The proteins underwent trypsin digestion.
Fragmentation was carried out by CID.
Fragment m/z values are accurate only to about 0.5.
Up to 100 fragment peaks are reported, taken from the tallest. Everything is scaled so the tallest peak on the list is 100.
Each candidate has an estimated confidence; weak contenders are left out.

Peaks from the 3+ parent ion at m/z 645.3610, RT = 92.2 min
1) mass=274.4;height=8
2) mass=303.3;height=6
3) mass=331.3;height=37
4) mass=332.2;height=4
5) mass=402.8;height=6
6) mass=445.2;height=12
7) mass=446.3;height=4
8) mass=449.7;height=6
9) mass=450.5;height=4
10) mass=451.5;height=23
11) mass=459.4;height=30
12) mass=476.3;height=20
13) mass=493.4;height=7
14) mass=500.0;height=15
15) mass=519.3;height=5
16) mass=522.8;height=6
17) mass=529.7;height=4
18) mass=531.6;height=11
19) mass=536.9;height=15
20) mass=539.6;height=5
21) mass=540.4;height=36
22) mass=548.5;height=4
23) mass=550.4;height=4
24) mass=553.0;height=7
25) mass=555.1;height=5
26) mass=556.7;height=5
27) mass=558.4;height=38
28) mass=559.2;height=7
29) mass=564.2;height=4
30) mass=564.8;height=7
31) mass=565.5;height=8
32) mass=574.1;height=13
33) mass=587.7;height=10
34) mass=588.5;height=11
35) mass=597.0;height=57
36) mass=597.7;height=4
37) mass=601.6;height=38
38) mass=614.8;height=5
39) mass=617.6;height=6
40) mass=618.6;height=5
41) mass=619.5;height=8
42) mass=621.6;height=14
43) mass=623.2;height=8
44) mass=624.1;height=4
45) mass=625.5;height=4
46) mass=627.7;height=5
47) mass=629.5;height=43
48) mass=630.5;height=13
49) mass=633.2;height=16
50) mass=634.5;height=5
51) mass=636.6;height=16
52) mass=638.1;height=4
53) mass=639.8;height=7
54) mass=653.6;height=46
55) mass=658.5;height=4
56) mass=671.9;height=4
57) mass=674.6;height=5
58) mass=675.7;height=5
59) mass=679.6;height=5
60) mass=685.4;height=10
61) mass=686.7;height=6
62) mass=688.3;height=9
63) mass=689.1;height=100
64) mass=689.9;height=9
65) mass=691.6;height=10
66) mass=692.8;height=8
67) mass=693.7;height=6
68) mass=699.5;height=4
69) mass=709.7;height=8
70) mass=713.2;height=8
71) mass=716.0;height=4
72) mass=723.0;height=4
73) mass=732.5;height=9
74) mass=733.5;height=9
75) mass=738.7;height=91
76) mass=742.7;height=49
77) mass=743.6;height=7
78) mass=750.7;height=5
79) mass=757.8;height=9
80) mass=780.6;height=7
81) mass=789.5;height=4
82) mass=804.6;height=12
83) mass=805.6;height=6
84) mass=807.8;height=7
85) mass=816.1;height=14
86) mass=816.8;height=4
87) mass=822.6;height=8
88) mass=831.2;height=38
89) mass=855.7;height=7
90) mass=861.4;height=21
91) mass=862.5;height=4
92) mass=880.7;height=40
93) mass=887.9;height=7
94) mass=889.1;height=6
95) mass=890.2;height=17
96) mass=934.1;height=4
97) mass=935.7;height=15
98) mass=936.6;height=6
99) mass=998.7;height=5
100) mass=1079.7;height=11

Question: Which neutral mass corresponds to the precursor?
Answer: 1933.061 Da; that is (m/z − 1.00728) times 3.

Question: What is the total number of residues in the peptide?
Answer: Peptide length = 14 residues.

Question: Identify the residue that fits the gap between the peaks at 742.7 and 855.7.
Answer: Delta = 113.0; match: leucine or isoleucine (L/I) (residue mass 113.1).

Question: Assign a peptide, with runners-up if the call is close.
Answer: {"[TMTpro]-WTTEEQLLAVQGVR": "firm"}

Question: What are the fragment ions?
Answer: y3 +GVR 331.3 | y4 +Q 459.4 | y5 +V 558.4 | y6 +A 629.5 | y7 +L 742.7 | y8 +L 855.7 | y11++ +EEQ 621.6 | b4 822.6 | b6 +EQ 1079.7 | b7++ +L 597.0 | b8++ +L 653.6 | b9++ +A 689.1 | b10++ +V 738.7 | b12++ +QG 831.2 | b13++ +V 880.7 | y5-H2O 540.4 | b4-H2O 804.6 | y6 M+1 630.5 | y7 M+1 743.6 | b4-H2O M+1 805.6

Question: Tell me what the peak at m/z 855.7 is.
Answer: The peak at m/z 855.7 is y8: the last 8 residues (LLAVQGVR), charge 1+.

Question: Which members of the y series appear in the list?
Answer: y3, y4, y5, y6, y7, y8 and y11.

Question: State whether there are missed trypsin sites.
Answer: The peptide contains none.